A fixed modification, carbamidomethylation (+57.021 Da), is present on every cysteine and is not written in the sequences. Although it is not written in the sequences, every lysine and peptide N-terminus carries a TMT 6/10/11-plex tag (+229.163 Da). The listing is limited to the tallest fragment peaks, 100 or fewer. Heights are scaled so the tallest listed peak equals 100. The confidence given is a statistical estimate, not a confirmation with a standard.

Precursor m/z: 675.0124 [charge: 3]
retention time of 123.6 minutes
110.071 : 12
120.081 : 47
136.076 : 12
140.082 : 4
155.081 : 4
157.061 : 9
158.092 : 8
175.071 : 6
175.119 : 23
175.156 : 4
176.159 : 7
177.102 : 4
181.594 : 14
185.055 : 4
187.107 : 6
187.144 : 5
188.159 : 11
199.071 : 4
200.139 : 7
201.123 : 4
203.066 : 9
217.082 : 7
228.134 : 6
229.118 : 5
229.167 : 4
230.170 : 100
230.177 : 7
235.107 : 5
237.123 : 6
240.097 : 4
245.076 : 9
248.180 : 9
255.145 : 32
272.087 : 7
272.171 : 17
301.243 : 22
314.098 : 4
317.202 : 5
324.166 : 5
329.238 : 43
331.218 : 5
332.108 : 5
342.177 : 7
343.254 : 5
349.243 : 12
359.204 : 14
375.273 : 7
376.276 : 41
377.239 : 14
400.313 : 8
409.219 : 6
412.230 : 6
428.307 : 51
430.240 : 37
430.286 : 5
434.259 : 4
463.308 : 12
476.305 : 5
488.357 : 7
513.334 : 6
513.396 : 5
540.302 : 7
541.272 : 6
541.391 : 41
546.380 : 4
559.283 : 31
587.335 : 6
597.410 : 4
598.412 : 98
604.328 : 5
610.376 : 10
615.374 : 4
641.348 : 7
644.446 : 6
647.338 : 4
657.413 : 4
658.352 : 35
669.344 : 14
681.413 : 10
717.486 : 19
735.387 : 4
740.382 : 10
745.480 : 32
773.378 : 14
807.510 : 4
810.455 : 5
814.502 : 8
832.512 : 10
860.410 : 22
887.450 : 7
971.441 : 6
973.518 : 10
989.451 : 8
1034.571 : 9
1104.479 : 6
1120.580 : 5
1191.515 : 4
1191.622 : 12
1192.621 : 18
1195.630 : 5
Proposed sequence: VVLGFSSDESDVEASPR - very strong, 99%
Mods: only the fixed ones | Calculated mass: 2022.0109 Da | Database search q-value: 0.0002 | Protein: Inner nuclear membrane protein Man1 (LEMD3, A0A0K1SB73) | Residues: 134-150 | Taxon: Sus scrofa
Peak identities:
* 120.081 = imm(F)
* 157.061 = internal SS-H2O
* 158.092 = y1-NH3+
* 175.071 = internal SS
* 175.119 = y1+
* 185.055 = internal SD-H2O
* 199.071 = internal ES-H2O
* 201.123 = internal VE-CO
* 203.066 = internal SD
* 217.082 = internal ES
* 229.118 = internal VE
* 230.170 = cleaved tag
* 235.107 = internal FS
* 245.076 = internal DE
* 255.145 = y2-NH3+
* 272.171 = y2+
* 301.243 = a1+
* 314.098 = internal SDE-H2O
* 329.238 = b1+
* 332.108 = internal SDE
* 342.177 = y3-NH3+
* 359.204 = y3+
* 400.313 = a2+
* 412.230 = y4-H2O+
* 428.307 = b2+
* 430.240 = y4+
* 513.396 = a3+
* 541.272 = y5-H2O+
* 541.391 = b3+
* 559.283 = y5+
* 598.412 = b4+
* 658.352 = y6+
* 717.486 = a5+
* 745.480 = b5+
* 773.378 = y7+
* 814.502 = b6-H2O+
* 832.512 = b6+
* 860.410 = y8+
* 971.441 = y9-H2O+
* 989.451 = y9+
* 1034.571 = b8+
* 1104.479 = y10+
* 1191.515 = y11+

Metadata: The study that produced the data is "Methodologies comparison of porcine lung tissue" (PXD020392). Source species: Sus scrofa domesticus. Recorded for this sample: material: lung tissue; tmt mix: control and hydrogen sulfide inhalation lung samples; fraction: fraction 4. The digest was prepared with trypsin. Mass spectrometer Orbitrap Fusion Lumos, fragmentation HCD.